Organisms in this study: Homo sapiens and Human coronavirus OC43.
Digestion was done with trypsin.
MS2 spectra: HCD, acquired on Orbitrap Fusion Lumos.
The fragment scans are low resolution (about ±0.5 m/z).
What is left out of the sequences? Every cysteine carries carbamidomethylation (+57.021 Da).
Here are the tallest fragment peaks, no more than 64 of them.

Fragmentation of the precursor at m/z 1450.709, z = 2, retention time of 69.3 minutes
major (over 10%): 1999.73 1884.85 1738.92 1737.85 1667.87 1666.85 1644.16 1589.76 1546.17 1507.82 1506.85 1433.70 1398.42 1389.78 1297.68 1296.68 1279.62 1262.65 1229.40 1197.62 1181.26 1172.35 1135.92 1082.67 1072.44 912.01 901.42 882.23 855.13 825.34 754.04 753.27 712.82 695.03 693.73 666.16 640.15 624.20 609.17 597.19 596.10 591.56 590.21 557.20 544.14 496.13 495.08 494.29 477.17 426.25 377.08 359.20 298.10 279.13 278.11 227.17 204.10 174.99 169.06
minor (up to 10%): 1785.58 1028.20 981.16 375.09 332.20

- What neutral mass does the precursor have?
  Subtract 1.00728 from the m/z and multiply the result by 2: 2899.403 Da.

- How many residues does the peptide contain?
  It has 25 residues.

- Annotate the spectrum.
  y1+ +R 174.99; y5+ 597.19; y7+ +GV 753.27; y10+ +SIE 1082.67; y11+ +D 1197.62; y12+ +V 1296.68; y14+ +PI 1506.85; y15+ +C 1666.85; y16+ +A 1737.85; y17+ +F 1884.85; y21++ 1181.26; b2+ +YN 278.11; b3+ +V 377.08; b7+ 901.42; y12-NH3+ 1279.62; y3+ or b3-H2O+ 359.20; y12+ iso1 1297.68; y14+ iso1 1507.82; y15+ iso1 1667.87; y16+ iso1 1738.92

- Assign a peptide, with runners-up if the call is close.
  YNVYPTYDFACPIVDSIEGVTHALR [probable]